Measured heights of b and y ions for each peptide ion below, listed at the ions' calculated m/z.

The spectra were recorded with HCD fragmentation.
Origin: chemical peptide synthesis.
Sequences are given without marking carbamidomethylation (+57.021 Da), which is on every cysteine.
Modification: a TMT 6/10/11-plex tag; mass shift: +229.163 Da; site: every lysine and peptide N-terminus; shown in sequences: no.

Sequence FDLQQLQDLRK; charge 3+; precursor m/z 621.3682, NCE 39
266.692 20 "y2^2+";
323.234 999 "y3^2+";
376.276 210 "y1";
377.239 80 "b1";
380.748 30 "y4^2+";
444.777 20 "y5^2+";
492.266 390 "b2";
501.319 40 "y6^2+";
532.377 20 "y2";
565.348 20 "y7^2+";
605.350 180 "b3";
629.377 40 "y8^2+";
645.461 80 "y3";
685.919 220 "y9^2+";
733.408 200 "b4";
743.433 180 "y10^2+";
760.488 20 "y4";
861.467 160 "b5";
888.546 20 "y5";
974.551 40 "b6";
1001.630 20 "y6";
1102.609 20 "b7";
1129.689 20 "y7";
1217.636 90 "b8"

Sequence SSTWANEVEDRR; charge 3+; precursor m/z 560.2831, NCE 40
166.114 999 "y2^2+";
175.119 549 "y1";
223.627 180 "y3^2+";
288.148 30 "y4^2+";
317.202 90 "b1";
331.220 200 "y2";
337.683 150 "y5^2+";
404.234 190 "b2";
446.247 30 "y3";
459.225 30 "y7^2+";
494.744 40 "y8^2+";
505.282 659 "b3";
575.290 40 "y4";
587.784 30 "y9^2+";
638.307 20 "y10^2+";
674.358 40 "y5";
681.823 30 "y11^2+";
691.361 310 "b4";
752.865 40 "b11^2+";
762.398 300 "b5";
803.401 10 "y6";
876.441 120 "b6";
917.444 20 "y7";
988.481 30 "y8";
1005.484 80 "b7";
1104.552 20 "b8";
1233.595 10 "b9";
1348.622 40 "b10"

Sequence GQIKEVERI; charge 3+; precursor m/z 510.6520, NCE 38
132.102 70 "y1";
287.192 70 "b1";
288.203 250 "y2";
415.250 220 "b2";
417.246 30 "y3";
443.300 350 "b4^2+";
501.811 90 "y6^2+";
507.821 999 "b5^2+";
516.314 150 "y4";
528.334 90 "b3";
557.355 490 "b6^2+";
558.353 80 "y7^2+";
621.877 899 "b7^2+";
622.382 669 "y8^2+";
645.357 90 "y5"

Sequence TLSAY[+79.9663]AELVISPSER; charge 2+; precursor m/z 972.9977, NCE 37
175.119 759 "y1";
304.162 110 "y2";
331.218 999 "b1";
444.302 649 "b2";
488.246 649 "y4";
531.334 470 "b3";
575.278 639 "y5";
602.371 340 "b4";
688.362 370 "y6";
787.431 290 "y7";
845.401 240 "b5";
900.515 360 "y8";
916.438 220 "b6";
1029.557 170 "y9";
1045.480 500 "b7";
1100.595 190 "y10";
1158.565 370 "b8";
1257.633 310 "b9";
1343.624 80 "y11";
1370.717 120 "b10";
1414.661 110 "y12";
1501.693 240 "y13";
1614.777 120 "y14";
1770.876 90 "b14"

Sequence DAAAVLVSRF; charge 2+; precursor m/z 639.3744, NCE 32
166.086 80 "y1";
345.197 360 "b1";
409.219 60 "y3";
416.234 170 "b2";
487.271 210 "b3";
508.288 80 "y4";
556.835 699 "b9^2+";
558.308 440 "b4";
621.372 210 "y5";
657.377 999 "b5";
720.440 110 "y6";
770.461 969 "b6";
791.477 200 "y7";
862.515 240 "y8";
869.529 350 "b7";
933.552 739 "y9";
956.561 120 "b8"

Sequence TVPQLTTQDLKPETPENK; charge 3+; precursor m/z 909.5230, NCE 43
331.218 999 "b1";
358.711 20 "y4^2+";
376.276 180 "y1";
430.286 599 "b2";
490.319 200 "y2";
619.361 40 "y3";
655.398 140 "b4";
700.911 40 "y8^2+";
716.414 430 "y4";
757.453 50 "y9^2+";
768.482 70 "b5";
817.462 120 "y5";
842.506 20 "b11^2+";
869.529 40 "b6";
946.504 30 "y6";
1043.557 310 "y7";
1213.663 60 "b9";
1326.747 20 "b10";
1400.815 20 "y8";
1513.899 20 "y9"

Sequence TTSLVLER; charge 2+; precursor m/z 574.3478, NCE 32
175.119 879 "y1";
304.162 40 "y2";
331.218 150 "b1";
417.246 60 "y3";
432.266 80 "b2";
516.314 40 "y4";
519.298 190 "b3";
629.398 60 "y5";
632.382 629 "b4";
716.430 130 "y6";
731.450 999 "b5";
817.478 280 "y7";
844.534 420 "b6";
973.577 509 "b7"

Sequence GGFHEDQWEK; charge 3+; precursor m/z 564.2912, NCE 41
287.192 20 "b1";
314.674 320 "b4^2+";
344.213 200 "b2";
376.276 360 "y1";
379.195 180 "b5^2+";
436.709 400 "b6^2+";
491.282 999 "b3";
500.738 50 "b7^2+";
505.318 420 "y2";
628.340 150 "b4";
691.398 220 "y3";
757.383 40 "b5";
819.456 50 "y4";
872.410 100 "b6";
934.483 50 "y5";
1000.469 30 "b7"

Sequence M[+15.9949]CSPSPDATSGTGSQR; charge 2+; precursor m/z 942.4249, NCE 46
175.119 569 "y1";
303.178 100 "y2";
377.206 70 "b1";
390.210 60 "y3";
447.231 240 "y4";
537.236 50 "b2";
548.279 70 "y5";
605.300 160 "y6";
624.268 60 "b3";
674.310 30 "y14^2+";
692.332 200 "y7";
793.380 110 "y8";
808.353 40 "b5";
864.417 999 "y9";
979.444 40 "y10";
1076.497 190 "y11";
1163.529 40 "y12";
1260.582 150 "y13";
1347.614 120 "y14";
1507.644 20 "y15"

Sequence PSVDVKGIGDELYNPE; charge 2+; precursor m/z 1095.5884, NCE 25
245.113 150 "y2";
359.156 70 "y3";
414.255 10 "b2";
513.323 30 "b3";
522.219 10 "y4";
627.895 40 "b8^2+";
628.350 190 "b4";
656.405 10 "b9^2+";
713.919 310 "b10^2+";
727.419 30 "b5";
778.440 130 "b11^2+";
834.982 200 "b12^2+";
916.514 300 "b13^2+";
936.395 10 "y8";
973.535 999 "b14^2+";
1022.062 40 "b15^2+";
1084.677 50 "b6";
1254.782 30 "b8";
1426.831 20 "b10";
1562.826 20 "y12"